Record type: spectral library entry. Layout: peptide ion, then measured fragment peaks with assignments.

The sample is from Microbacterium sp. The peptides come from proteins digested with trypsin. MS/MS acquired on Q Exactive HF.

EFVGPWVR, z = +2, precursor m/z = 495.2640
[70.066, 203] imm. P;[72.081, 1000] imm. V;[72.086, 51];[86.097, 255];
[102.055, 45] a1;[118.197, 33];[120.081, 222] imm. F;[155.082, 40] internal-GP;
[175.119, 277] y1;[231.113, 290];[240.099, 50];[249.123, 494] a2;
[259.109, 66] b2-H2O;[274.189, 42] y2;[277.119, 200] b2;[325.188, 41];
[353.182, 105];[358.177, 42] b3-H2O;[404.996, 37];[460.272, 104];
[557.320, 311] y4;[597.309, 45] y5-NH3;[614.341, 899] y5;[713.406, 373] y6
ID confidence: 99%